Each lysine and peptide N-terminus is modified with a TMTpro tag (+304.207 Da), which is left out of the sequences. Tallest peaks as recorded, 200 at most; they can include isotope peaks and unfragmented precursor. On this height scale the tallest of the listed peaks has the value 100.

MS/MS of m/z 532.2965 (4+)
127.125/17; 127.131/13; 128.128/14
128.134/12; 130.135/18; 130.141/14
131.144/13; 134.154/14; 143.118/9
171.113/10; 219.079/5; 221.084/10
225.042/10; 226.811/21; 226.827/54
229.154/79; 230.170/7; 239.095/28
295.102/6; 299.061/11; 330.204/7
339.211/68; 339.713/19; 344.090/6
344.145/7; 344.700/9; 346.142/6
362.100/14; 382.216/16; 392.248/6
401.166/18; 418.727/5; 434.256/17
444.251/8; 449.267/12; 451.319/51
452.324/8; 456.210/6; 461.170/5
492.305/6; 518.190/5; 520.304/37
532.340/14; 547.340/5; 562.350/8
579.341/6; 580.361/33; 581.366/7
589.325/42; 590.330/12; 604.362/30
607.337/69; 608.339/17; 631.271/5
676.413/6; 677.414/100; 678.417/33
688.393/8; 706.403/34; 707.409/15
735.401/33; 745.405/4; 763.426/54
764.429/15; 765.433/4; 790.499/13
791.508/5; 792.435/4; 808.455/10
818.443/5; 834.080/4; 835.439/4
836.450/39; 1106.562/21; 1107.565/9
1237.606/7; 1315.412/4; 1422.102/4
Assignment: SGASVGIDDMVIPEK
Confidence: 99%
Modifications: only the fixed ones
Elemental formula: C80[13C]14H158N18[15N]4O30S
Calculated monoisotopic mass: 2125.1586 Da
Error: -0.8 ppm
Bonds covered: 12 of 14
Observed mass: 2125.157 Da
Order not shown by the fragments: I7-D9
Fragment assignments:
y1	451.319
y2	580.361
y3	677.414
y3(2+)	339.211
y4	790.499
b1	392.248
b2	449.267
b3	520.304
b4	607.337
b5	706.403
b6	763.426
b9	1106.562
b10	1237.606
y2-18	562.350
y3-18(2+)	330.204
b4-18	589.325
b5-18	688.393
a3	492.305
a4	579.341
int(GI-28)	143.118
int(GI)	171.113
int(IDD)	344.145
int(DMV)	346.142
int(DDM)	362.100
int(GIDD)	401.166
int(DDMV)	461.170
reporter	127.125
reporter	127.131
reporter	128.128
reporter	128.134
reporter	130.135
reporter	130.141
reporter	131.144
reporter	134.154
y3(2+) iso1	339.713
y1 iso1	452.324
y2 iso1	581.366
b4-18 iso1	590.330
b4 iso1	608.339
y3 iso1	678.417
b5 iso1	707.409
b6 iso1	764.429
b6 iso2	765.433
y4 iso1	791.508
b9 iso1	1107.565

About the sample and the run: Proteins were proteolysed with trypsin. Mass spectrometer: Orbitrap Fusion Lumos.